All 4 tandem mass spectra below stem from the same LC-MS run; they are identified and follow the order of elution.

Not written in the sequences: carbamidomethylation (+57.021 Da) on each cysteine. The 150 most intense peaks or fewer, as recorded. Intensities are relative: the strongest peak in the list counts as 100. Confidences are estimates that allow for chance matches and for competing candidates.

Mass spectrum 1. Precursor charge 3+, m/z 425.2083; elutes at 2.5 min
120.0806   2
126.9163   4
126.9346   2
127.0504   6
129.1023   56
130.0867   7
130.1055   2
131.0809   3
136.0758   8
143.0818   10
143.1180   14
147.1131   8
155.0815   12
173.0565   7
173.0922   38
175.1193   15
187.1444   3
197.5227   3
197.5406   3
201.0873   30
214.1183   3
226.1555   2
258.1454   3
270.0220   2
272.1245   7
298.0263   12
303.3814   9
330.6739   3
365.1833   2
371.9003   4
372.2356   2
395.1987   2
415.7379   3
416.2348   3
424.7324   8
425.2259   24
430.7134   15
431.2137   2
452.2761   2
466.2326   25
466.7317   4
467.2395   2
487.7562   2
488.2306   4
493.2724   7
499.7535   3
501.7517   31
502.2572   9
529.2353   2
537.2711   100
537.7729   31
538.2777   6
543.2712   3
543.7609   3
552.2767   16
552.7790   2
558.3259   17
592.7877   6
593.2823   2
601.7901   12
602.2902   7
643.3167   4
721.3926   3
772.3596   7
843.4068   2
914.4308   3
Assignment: AEAAAAEAERER - very high, 99%
Interpreted peaks: 143.0818 int AA; 173.0922 a2+; 175.1193 y1+; 201.0873 b2+; 214.1183 int AAA; 272.1245 b3+; 330.6739 y5++; 395.1987 y6++; 430.7134 y7++; 431.2137 y7++ iso1; 466.2326 y8++; 466.7317 y8++ iso1; 501.7517 y9++; 502.2572 y9++ iso1; 537.2711 y10++; 537.7729 y10++ iso1; 538.2777 y10++ iso2; 592.7877 y11-H2O++; 601.7901 y11++; 602.2902 y11++ iso1; 643.3167 y5-NH3+; 772.3596 y6-NH3+; 914.4308 y8-NH3+

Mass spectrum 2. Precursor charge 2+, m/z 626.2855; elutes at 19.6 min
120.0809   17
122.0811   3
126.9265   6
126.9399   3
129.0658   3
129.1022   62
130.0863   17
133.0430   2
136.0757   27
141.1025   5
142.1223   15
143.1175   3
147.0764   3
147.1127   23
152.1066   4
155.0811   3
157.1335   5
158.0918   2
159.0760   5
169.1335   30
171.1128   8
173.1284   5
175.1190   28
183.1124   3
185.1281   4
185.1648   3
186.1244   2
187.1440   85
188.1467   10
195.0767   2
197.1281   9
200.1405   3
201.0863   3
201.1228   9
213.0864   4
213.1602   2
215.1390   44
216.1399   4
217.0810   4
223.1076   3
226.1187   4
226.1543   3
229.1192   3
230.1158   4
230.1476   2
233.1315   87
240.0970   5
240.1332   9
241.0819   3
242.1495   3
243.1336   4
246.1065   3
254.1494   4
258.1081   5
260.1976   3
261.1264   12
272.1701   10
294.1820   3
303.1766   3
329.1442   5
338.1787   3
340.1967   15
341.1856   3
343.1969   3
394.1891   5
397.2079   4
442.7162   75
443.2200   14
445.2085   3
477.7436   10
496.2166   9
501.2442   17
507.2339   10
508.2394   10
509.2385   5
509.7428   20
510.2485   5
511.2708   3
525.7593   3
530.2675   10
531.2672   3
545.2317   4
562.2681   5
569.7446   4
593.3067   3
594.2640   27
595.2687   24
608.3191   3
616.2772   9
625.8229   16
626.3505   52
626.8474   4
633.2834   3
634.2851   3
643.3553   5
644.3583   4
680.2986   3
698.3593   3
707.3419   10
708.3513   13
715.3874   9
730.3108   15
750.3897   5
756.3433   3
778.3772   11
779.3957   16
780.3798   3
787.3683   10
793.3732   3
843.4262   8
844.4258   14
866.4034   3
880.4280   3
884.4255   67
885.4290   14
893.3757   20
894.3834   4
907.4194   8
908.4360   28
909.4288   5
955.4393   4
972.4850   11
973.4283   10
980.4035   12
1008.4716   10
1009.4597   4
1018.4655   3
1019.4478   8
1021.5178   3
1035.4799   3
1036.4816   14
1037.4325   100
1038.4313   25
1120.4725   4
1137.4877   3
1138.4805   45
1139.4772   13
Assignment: ITGSYNDYYR - very high, 99%
Interpreted peaks: 136.0757 Imm-Y; 158.0918 y1-NH3+; 175.1190 y1+; 187.1440 a2+; 188.1467 a2+ iso1; 197.1281 b2-H2O+; 215.1390 b2+; 216.1399 b2+ iso1; 246.1065 int TGS; 254.1494 b3-H2O+; 338.1787 y2+; 341.1856 b4-H2O+; 501.2442 y3+; 569.7446 y9++; 616.2772 y4+; 730.3108 y5+; 893.3757 y6+; 894.3834 y6+ iso1; 980.4035 y7+; 1037.4325 y8+; 1038.4313 y8+ iso1; 1120.4725 y9-H2O+; 1138.4805 y9+; 1139.4772 y9+ iso1

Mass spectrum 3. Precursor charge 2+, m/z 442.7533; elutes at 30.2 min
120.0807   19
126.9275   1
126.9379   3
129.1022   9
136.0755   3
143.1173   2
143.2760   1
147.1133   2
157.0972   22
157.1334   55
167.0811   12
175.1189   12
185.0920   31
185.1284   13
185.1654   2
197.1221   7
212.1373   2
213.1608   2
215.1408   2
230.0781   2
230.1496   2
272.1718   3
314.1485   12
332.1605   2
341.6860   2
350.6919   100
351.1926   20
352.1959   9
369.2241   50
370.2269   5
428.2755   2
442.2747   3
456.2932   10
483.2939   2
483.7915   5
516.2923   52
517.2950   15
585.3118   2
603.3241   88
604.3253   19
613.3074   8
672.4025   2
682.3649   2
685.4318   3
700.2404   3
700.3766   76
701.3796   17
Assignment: AIPSFPPR - very high, 99%
Interpreted peaks: 120.0807 Imm-F; 157.0972 int PS-CO; 157.1334 a2+; 167.0811 int PS-H2O; 175.1189 y1+; 185.0920 int PS; 185.1284 b2+; 272.1718 y2+; 314.1485 int PSF-H2O; 332.1605 int PSF; 341.6860 y6-H2O++; 350.6919 y6++; 351.1926 y6++ iso1; 369.2241 y3+; 370.2269 y3+ iso1; 516.2923 y4+; 517.2950 y4+ iso1; 585.3118 y5-H2O+; 603.3241 y5+; 604.3253 y5+ iso1; 682.3649 y6-H2O+; 700.3766 y6+; 701.3796 y6+ iso1

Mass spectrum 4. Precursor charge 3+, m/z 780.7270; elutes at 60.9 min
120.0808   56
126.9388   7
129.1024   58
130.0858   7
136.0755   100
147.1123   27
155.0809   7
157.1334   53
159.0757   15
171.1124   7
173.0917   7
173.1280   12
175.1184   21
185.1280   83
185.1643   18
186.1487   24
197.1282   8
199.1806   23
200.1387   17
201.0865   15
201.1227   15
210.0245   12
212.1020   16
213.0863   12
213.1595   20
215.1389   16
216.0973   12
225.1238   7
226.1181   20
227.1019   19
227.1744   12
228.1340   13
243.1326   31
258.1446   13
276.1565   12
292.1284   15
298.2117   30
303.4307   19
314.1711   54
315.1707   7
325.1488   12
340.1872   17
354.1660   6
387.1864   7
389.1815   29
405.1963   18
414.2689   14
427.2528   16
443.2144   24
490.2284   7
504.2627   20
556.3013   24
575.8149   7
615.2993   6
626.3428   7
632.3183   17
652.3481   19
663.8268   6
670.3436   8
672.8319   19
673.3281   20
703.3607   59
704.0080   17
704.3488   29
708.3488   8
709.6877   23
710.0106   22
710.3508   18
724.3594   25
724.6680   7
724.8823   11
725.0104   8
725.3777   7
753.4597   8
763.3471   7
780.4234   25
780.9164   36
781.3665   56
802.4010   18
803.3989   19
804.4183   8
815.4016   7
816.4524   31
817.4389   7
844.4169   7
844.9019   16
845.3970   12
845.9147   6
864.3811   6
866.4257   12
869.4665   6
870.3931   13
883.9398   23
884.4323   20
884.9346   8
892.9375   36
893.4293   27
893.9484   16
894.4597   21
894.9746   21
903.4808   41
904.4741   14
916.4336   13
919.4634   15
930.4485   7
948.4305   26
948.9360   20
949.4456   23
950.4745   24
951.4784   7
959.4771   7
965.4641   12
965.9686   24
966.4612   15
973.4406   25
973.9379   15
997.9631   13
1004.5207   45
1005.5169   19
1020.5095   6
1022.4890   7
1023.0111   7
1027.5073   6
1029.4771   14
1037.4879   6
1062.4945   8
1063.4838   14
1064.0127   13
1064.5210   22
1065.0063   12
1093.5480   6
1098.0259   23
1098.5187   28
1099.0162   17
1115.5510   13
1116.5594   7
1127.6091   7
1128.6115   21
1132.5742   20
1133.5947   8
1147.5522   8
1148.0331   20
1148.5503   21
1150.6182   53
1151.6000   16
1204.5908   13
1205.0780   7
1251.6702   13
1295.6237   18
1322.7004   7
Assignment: ALELEPGSTFYQTSLAQVEEK - very high, 99%
Interpreted peaks: 120.0808 Imm-F; 129.1024 y1-H2O+; 130.0858 y1-NH3+; 136.0755 Imm-Y; 147.1123 y1+; 157.1334 a2+; 185.1280 b2+; 258.1446 y2-H2O+; 276.1565 y2+; 314.1711 b3+; 340.1872 int LEP; 387.1864 y3-H2O+; 405.1963 y3+; 427.2528 b4+; 490.2284 int PGSTF; 504.2627 y4+; 556.3013 b5+; 615.2993 y5-NH3+; 632.3183 y5+; 703.3607 y6+; 816.4524 y7+; 844.4169 y15++; 883.9398 y16-H2O++; 892.9375 y16++; 903.4808 y8+; 1004.5207 y9+; 1005.5169 y9+ iso1; 1027.5073 b10-H2O+; 1115.5510 y10-NH3+; 1116.5594 y10-NH3+ iso1; 1132.5742 y10+; 1295.6237 y11+

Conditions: Derived from Stylophora pistillata. Recorded for this sample: material: whole body tissue; treatment: seawater pCO2 ~940 ppm; time: 62 days; medium: seawater at 28 C; method: Q Exactive HF, label-free. The protein sample was treated with trypsin for digestion. The technique used to fragment the peptides was HCD.